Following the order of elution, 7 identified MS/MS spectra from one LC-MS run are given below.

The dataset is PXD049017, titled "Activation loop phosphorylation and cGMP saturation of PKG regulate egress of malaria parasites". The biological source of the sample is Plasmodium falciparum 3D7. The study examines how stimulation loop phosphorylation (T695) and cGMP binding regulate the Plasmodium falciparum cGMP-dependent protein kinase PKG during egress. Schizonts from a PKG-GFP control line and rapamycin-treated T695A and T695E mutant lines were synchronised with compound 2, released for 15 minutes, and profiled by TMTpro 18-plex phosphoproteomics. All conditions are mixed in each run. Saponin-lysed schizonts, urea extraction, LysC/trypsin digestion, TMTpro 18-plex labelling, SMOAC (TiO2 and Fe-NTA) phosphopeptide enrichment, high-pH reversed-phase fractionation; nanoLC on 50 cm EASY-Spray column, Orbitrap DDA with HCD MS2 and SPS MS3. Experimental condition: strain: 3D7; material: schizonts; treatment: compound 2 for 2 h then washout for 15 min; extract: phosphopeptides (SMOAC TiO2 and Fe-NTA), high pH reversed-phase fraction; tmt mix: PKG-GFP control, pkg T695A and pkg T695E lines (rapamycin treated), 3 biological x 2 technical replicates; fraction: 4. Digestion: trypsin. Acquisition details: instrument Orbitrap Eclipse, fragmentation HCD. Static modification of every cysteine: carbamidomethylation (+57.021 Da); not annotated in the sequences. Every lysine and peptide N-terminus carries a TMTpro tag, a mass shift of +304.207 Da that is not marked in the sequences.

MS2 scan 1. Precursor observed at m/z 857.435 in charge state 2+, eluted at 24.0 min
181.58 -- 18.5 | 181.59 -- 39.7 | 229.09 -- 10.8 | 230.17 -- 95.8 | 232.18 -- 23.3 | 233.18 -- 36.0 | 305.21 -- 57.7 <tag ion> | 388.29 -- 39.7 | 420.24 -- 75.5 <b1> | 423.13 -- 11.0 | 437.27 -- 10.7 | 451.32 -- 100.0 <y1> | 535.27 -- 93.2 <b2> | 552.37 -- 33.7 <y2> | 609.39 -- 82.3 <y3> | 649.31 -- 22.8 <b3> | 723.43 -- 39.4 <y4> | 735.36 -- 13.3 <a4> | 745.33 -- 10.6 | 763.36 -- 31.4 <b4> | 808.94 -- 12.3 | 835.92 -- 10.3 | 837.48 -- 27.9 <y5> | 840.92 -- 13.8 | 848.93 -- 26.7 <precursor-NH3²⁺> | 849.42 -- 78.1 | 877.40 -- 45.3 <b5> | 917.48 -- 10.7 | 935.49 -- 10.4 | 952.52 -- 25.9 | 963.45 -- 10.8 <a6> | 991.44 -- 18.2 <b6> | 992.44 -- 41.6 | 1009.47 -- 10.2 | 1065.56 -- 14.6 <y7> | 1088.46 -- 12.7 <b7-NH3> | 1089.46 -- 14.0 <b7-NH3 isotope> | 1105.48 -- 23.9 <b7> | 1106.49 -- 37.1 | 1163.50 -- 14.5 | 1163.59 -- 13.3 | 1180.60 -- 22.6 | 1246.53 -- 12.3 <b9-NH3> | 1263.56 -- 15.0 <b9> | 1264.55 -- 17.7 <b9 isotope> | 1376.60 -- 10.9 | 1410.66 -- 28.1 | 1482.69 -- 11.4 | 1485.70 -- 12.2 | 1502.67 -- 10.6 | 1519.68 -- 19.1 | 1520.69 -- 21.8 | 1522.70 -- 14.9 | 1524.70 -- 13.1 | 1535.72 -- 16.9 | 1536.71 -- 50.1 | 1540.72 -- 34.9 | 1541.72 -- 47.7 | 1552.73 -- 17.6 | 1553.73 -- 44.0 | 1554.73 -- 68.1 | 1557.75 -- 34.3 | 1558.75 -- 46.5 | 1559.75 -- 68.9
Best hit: DDNNNNNGTK
Probability correct: 99%
Modified residues: only the fixed ones
Bond coverage: 9 of 9
Residues whose order the peaks leave open: none

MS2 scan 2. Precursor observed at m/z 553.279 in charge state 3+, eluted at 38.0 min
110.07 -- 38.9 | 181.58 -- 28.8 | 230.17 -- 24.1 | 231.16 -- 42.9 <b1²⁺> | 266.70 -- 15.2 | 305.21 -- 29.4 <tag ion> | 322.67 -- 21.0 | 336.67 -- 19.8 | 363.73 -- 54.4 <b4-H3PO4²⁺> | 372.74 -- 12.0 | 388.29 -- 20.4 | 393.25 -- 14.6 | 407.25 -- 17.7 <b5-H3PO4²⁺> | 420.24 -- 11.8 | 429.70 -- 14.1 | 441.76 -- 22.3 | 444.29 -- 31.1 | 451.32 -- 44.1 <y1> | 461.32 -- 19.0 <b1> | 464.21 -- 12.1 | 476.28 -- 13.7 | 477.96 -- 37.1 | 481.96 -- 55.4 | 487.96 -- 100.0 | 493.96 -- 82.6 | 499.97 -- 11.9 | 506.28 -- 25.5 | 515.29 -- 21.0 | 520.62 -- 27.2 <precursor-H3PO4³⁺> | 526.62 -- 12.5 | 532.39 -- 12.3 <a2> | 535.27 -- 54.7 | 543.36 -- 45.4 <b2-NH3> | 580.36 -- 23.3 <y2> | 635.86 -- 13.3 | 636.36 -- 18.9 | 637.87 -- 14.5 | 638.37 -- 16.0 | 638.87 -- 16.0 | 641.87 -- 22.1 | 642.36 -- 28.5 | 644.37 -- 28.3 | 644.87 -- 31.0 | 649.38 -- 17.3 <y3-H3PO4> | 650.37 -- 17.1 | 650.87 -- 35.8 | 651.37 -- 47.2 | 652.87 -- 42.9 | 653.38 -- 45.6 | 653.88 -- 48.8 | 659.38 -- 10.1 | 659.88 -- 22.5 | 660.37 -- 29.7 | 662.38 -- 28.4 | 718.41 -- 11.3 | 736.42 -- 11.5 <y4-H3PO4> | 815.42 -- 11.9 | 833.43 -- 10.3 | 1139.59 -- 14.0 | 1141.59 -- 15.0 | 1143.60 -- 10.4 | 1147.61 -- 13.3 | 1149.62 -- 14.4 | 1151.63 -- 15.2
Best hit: RVPS[Phospho]SS[Phospho]EK
Probability correct: 95%
Modified residues: phosphorylation on S4 and phosphorylation on S6
Bond coverage: 3 of 7
Residues whose order the peaks leave open: V2-S6

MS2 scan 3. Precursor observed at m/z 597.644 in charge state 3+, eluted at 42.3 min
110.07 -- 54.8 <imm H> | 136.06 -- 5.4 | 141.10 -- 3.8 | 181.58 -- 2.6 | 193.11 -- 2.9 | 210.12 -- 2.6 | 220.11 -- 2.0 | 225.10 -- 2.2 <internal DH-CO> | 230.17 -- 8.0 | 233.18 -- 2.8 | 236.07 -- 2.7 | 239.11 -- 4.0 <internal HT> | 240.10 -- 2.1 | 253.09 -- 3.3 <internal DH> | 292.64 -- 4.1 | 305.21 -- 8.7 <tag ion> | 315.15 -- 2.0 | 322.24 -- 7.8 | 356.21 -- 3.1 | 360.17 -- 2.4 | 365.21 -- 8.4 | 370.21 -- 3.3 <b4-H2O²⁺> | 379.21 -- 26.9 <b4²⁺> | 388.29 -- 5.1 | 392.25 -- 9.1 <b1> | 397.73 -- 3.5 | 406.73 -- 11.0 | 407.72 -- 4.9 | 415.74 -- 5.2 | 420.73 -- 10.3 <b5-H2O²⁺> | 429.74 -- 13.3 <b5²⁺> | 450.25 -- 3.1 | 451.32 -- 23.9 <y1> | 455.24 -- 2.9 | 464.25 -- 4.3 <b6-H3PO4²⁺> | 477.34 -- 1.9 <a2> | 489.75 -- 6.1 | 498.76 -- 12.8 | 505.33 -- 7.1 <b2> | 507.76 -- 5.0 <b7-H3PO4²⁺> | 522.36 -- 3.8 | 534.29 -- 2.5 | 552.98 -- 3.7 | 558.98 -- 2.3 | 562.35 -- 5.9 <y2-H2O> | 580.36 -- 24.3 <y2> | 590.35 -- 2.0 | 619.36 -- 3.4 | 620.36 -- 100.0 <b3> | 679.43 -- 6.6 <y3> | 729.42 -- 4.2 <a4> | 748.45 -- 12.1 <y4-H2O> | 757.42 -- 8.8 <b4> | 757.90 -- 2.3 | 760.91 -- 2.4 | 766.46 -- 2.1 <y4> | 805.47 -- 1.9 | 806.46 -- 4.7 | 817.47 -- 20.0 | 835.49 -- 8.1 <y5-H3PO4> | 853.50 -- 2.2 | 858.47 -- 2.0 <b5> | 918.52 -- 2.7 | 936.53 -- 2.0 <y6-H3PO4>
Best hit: SLDHTS[Phospho]SVEK
Probability correct: 85%
Other contenders: SLDHT[Phospho]SSVEK 5%; SLDHTSS[Phospho]VEK 5%
Localization is not certain.
Modified residues: phosphorylation on S6
Bond coverage: 9 of 9
Residues whose order the peaks leave open: none

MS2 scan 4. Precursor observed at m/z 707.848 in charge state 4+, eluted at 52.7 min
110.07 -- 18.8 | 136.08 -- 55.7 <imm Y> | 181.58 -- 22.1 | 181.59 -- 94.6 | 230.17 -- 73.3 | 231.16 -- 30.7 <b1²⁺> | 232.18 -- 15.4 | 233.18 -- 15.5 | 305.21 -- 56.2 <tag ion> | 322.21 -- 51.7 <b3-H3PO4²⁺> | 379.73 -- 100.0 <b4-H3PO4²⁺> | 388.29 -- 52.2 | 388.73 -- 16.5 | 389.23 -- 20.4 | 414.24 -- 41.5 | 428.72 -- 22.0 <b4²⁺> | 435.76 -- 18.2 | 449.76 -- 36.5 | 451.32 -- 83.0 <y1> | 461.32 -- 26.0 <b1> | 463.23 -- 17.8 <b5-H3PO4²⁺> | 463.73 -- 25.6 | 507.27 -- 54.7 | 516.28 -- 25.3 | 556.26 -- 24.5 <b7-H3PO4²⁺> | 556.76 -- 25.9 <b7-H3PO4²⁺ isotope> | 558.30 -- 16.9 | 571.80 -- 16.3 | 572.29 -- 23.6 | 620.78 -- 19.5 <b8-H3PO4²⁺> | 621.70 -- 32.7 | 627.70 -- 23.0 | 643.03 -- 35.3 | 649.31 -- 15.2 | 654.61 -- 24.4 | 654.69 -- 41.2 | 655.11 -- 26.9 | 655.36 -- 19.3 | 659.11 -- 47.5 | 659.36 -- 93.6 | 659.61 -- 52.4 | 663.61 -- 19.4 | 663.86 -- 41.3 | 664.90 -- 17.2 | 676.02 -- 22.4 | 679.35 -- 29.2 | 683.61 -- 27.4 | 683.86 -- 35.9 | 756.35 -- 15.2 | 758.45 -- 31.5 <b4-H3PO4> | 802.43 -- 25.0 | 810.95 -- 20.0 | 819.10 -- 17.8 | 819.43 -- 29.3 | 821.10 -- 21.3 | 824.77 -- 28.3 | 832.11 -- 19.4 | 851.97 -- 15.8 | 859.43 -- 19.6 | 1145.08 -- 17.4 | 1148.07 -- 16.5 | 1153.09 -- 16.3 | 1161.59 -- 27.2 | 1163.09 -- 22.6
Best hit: RIS[Phospho]DS[Phospho]ADEYNNSEKK
Probability correct: 98%
Modified residues: phosphorylation on S3 and phosphorylation on S5
Bond coverage: 3 of 14
Residues whose order the peaks leave open: I2-D4, S5-K14

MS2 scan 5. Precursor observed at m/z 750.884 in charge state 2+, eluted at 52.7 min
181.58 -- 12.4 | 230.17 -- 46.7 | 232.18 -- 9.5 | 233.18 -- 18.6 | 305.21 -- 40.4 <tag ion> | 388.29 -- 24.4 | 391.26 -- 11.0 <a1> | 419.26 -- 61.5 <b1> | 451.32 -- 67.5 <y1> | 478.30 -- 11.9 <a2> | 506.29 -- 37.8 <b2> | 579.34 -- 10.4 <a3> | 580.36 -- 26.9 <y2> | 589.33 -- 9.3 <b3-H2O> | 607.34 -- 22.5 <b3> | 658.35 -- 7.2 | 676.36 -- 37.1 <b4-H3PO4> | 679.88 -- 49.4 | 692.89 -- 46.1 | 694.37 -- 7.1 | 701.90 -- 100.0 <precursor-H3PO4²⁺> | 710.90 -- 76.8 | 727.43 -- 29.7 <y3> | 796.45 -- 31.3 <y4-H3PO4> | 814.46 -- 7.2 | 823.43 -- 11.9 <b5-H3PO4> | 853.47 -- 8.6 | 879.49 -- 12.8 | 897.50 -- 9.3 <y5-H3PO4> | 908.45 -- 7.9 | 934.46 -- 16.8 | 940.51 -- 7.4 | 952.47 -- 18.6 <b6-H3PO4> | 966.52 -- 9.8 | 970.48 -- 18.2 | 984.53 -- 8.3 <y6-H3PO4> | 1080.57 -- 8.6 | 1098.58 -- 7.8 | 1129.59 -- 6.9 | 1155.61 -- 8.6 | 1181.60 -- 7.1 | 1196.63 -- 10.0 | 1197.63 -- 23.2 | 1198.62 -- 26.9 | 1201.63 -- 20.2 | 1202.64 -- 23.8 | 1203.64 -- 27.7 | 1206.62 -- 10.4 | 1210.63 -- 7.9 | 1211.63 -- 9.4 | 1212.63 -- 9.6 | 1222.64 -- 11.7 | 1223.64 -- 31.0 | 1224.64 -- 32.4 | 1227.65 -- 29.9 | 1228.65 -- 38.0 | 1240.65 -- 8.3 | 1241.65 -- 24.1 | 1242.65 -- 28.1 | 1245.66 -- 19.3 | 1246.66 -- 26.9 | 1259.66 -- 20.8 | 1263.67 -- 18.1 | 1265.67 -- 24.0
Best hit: NSTS[Phospho]FEK
Probability correct: 95%
Modified residues: phosphorylation on S4
Bond coverage: 6 of 6
Residues whose order the peaks leave open: none

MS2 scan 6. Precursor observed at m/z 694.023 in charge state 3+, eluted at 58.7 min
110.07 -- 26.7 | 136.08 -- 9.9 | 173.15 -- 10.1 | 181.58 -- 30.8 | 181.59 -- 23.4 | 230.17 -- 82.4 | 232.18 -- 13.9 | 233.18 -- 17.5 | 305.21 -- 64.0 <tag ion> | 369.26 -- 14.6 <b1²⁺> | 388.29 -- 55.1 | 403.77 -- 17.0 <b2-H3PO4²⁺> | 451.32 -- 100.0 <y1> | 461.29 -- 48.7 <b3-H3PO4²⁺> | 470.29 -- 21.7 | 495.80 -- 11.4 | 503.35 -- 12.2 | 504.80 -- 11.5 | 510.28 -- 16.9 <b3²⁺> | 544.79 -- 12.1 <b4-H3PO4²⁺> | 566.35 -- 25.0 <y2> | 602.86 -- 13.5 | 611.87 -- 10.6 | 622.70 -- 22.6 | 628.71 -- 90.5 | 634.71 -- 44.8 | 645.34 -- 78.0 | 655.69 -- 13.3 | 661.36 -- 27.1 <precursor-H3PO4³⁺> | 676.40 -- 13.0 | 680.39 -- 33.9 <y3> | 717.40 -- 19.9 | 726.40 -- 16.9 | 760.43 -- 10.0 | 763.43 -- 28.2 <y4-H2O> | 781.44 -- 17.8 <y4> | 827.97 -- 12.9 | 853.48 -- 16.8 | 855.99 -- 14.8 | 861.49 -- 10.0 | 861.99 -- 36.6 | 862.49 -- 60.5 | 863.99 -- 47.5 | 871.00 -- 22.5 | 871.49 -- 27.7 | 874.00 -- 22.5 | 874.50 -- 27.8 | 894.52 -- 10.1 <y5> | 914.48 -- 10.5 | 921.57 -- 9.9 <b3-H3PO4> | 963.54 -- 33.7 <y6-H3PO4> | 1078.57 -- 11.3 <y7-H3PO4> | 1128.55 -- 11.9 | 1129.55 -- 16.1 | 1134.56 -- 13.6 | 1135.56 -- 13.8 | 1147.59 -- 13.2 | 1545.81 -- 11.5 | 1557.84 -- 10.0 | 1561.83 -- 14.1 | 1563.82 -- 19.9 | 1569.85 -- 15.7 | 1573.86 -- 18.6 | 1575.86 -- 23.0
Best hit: KS[Phospho]DS[Phospho]LTNDK
Probability correct: 98%
Modified residues: phosphorylation on S2 and phosphorylation on S4
Bond coverage: 7 of 8
Residues whose order the peaks leave open: S2-D3

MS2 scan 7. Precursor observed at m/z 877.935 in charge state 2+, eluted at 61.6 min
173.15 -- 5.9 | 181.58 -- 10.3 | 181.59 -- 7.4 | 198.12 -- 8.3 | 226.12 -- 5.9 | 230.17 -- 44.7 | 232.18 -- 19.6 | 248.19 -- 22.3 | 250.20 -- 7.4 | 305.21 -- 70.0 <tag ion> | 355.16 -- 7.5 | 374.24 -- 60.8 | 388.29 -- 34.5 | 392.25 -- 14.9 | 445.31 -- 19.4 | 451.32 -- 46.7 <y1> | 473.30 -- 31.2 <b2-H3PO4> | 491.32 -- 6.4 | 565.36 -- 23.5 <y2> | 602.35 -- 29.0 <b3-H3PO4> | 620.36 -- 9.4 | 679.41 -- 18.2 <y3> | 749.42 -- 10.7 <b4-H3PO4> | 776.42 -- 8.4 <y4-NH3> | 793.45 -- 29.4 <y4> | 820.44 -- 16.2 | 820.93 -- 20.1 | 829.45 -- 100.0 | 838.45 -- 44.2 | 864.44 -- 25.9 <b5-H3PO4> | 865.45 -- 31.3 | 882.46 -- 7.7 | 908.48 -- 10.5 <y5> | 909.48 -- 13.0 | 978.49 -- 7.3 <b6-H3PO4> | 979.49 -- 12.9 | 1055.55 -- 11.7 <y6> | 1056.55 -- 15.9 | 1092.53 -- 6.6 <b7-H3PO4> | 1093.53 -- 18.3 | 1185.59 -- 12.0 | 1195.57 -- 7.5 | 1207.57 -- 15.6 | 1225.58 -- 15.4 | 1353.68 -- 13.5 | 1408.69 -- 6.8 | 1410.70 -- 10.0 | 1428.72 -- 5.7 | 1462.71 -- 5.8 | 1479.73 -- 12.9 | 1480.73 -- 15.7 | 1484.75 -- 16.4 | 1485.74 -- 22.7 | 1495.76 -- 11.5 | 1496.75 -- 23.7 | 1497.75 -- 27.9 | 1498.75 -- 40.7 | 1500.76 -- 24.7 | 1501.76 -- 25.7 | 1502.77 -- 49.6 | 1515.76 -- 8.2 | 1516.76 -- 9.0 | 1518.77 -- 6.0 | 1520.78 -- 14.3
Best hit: S[Phospho]VEFDNNNK
Probability correct: 99%
Modified residues: phosphorylation on S1
Bond coverage: 6 of 8
Residues whose order the peaks leave open: S1-E3